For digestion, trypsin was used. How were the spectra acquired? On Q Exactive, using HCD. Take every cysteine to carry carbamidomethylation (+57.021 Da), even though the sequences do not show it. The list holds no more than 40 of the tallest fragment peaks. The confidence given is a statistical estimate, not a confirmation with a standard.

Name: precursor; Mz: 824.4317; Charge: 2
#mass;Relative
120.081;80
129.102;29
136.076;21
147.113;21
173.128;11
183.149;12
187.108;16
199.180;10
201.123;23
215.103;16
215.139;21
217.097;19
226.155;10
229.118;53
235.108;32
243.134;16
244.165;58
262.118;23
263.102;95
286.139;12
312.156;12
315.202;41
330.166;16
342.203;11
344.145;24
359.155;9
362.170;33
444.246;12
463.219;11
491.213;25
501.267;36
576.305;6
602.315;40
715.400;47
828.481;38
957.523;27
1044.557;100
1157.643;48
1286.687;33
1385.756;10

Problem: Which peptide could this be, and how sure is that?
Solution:
  FN[+0.9840]VELSEILTGEAPK 98%

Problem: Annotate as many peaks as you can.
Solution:
| m/z | ion |
|---|---|
| 147.113 | y1 +K |
| 244.165 | y2 +P |
| 315.202 | y3 +A |
| 444.246 | y4 +E |
| 501.267 | y5 +G |
| 602.315 | y6 +T |
| 715.400 | y7 +L |
| 828.481 | y8 +I |
| 957.523 | y9 +E |
| 1044.557 | y10 +S |
| 1157.643 | y11 +L |
| 1286.687 | y12 +E |
| 1385.756 | y13 +V |
| 263.102 | b2 +FN[+0.9840] |
| 362.170 | b3 +V |
| 491.213 | b4 +E |
| 129.102 | y1-H2O |
| 226.155 | y2-H2O |
| 235.108 | a2 |
| 463.219 | a4 |
| 173.128 | int LS-CO |
| 187.108 | int N[+0.9840]V-CO |
| 201.123 | int LS |
| 215.103 | int N[+0.9840]V |
| 215.139 | int LT |
| 229.118 | int VE |
| 243.134 | int EL |
| 312.156 | int ELS-H2O |
| 330.166 | int ELS |
| 342.203 | int VEL |
| 344.145 | int N[+0.9840]VE |
| 359.155 | int TGEA |
| 120.081 | immonium F |